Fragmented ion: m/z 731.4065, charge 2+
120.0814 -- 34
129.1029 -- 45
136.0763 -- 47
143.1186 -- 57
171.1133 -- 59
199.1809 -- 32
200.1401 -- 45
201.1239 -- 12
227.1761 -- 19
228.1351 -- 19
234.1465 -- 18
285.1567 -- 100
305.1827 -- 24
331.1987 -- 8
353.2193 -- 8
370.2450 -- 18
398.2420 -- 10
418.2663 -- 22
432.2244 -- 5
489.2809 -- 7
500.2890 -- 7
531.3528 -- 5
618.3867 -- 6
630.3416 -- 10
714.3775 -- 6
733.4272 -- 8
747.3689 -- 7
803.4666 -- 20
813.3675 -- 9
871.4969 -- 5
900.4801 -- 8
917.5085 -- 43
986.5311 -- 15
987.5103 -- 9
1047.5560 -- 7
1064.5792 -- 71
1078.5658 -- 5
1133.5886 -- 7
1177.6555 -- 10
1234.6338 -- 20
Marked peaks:
- 234.1465: y2+
- 305.1827: y3+
- 418.2663: y4+
- 531.3528: y5+
- 618.3867: y6+
- 803.4666: y8+
- 917.5085: y9+
- 1064.5792: y10+
- 1177.6555: y11+
- 171.1133: b2+
- 285.1567: b3+
- 398.2420: b4+
- 129.1029: y1-H2O+
- 900.4801: y9-NH3+
- 1047.5560: y10-NH3+
- 143.1186: a2+
- 370.2450: a4+
- 199.1809: int. LL-CO
- 200.1401: int. LN-CO
- 201.1239: int. SL
- 227.1761: int. LL
- 228.1351: int. LN
- 120.0814: Imm-F
Likeliest peptide: GLNIFNANSLLASK, almost certain, 99%
Mods: none | Formula: C65H108N18O20 | Bond coverage: 10 of 13 | Organism: Plasmodium falciparum | Measured neutral mass: 1460.798 Da

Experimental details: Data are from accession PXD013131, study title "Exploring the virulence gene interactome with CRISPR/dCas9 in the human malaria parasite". Material from Plasmodium falciparum 3D7 was analysed. The study identifies proteins associated with var virulence gene regulatory elements in Plasmodium falciparum by targeting a tagged, catalytically inactive Cas9 to var promoters or introns, cross-linking, and immunoprecipitating chromatin for label-free proteomics. A non-targeted dCas9 strain served as background control, with replicate immunoprecipitations per strain. The digesting enzyme was trypsin. The measurements used Q Exactive HF-X as the mass spectrometer and HCD for fragmentation.